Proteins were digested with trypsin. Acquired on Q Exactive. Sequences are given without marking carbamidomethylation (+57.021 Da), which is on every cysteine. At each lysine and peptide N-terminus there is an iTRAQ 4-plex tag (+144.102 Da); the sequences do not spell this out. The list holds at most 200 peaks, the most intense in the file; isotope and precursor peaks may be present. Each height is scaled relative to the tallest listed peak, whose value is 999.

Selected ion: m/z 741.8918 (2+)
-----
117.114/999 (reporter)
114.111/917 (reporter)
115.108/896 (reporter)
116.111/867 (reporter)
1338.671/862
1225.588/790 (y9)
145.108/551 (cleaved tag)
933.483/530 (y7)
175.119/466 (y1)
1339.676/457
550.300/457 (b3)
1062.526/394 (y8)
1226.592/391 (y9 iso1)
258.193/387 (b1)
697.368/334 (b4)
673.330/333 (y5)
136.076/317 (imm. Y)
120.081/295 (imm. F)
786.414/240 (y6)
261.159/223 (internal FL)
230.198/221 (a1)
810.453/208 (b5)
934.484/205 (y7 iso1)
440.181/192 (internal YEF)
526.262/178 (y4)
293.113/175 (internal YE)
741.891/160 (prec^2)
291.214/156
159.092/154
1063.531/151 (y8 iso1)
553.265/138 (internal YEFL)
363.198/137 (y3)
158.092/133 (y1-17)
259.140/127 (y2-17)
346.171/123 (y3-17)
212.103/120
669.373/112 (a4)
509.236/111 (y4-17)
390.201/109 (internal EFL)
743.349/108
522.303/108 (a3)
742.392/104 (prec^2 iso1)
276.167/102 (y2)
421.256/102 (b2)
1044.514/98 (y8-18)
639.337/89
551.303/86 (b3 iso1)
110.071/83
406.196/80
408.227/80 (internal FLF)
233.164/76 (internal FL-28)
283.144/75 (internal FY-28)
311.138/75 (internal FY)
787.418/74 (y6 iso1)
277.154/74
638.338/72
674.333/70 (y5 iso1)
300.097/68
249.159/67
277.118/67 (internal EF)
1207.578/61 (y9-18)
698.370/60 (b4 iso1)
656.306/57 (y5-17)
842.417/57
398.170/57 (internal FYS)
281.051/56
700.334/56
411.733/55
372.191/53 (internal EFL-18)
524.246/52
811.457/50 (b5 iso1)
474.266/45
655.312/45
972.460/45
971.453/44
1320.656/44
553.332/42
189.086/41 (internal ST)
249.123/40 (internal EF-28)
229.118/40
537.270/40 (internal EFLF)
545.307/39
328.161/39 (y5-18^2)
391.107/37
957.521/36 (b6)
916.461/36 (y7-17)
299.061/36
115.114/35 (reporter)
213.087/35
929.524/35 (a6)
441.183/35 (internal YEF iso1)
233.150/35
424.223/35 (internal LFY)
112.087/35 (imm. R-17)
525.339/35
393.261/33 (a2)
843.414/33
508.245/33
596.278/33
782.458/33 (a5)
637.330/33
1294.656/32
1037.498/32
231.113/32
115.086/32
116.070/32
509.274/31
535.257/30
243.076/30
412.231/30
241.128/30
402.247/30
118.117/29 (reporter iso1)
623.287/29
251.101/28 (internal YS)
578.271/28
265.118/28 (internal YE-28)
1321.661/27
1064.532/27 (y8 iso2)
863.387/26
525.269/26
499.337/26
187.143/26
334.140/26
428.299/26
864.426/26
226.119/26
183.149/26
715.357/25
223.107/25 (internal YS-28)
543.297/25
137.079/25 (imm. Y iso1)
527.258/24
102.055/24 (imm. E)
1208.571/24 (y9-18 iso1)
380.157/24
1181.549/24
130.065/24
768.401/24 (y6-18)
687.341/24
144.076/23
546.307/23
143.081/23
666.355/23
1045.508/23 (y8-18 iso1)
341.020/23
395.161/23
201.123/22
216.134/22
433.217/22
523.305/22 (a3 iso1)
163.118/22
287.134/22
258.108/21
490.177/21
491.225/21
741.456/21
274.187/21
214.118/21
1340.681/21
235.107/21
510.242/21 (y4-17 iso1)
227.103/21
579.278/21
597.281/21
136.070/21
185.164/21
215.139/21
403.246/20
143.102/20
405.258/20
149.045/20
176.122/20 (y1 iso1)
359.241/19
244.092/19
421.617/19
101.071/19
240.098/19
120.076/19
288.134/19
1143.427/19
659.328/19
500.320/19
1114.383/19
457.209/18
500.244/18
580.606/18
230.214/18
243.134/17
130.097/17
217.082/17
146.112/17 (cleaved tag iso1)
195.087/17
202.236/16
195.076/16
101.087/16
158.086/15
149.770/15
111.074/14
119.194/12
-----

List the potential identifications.
LYEFLFYSTR
How sure: 0.99
Other contenders: none close

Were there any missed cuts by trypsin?
Missed sites: 0.

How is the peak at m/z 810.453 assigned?
The peak at m/z 810.453 is the ion b5, which here means the first 5 residues (LYEFL), charge 1+.

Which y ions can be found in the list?
y1, y2, y3, y4, y5, y6, y7, y8 and y9.